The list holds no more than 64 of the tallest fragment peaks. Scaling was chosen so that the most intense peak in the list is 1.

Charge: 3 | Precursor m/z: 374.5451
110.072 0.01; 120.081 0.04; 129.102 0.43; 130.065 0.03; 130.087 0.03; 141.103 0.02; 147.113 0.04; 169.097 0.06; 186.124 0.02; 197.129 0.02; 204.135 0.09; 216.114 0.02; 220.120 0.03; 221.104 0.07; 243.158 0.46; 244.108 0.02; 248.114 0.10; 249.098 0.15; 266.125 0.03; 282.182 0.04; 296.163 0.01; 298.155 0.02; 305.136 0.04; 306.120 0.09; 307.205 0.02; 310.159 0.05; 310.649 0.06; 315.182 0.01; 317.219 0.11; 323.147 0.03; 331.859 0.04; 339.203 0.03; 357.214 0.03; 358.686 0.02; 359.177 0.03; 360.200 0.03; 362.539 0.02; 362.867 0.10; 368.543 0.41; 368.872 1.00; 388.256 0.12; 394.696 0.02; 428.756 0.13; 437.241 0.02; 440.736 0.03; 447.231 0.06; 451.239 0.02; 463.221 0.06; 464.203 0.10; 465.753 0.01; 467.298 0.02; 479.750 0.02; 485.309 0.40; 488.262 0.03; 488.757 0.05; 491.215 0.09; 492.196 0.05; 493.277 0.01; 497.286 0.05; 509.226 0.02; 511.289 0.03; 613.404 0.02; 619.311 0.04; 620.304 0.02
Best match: QHGWKPALGK (prob. 99%)
Chemical formula: C52H80N16O12
Share of listed intensity explained: 85%
Bonds covered: 9 of 9
Order not shown by the fragments: none
Assignments:
H immonium	110.07
y1-H2O	129.10
y1-NH3	130.09
internal PA-CO	141.10
y1	147.11
internal PA	169.10
y2-H2O	186.12
y2	204.14
internal GW-CO	216.11
y5^2+	243.16
internal GW	244.11
b2-H2O	248.11
b2-NH3	249.10
b2	266.13
internal PAL	282.18
b3-H2O	305.14
b3-NH3	306.12
y6^2+	307.21
b5-H2O^2+	310.16
b5-NH3^2+	310.65
internal WK	315.18
y3	317.22
b3	323.15
y9^3+	331.86
internal PALG	339.20
b6-H2O^2+	358.69
b6-NH3^2+	359.18
prec-H2O^3+	368.54
prec-NH3^3+	368.87
y4	388.26
b7-NH3^2+	394.70
y8^2+	428.76
b8-NH3^2+	451.24
b9-NH3^2+	479.75
y5	485.31
b9^2+	488.26
b4-H2O	491.22
b4-NH3	492.20
y9^2+	497.29
b4	509.23
y6	613.40
b5-H2O	619.31

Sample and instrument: Sample conditions: run type: standard. The experiment used HCD for fragmentation. Sample: chemically synthesised peptides.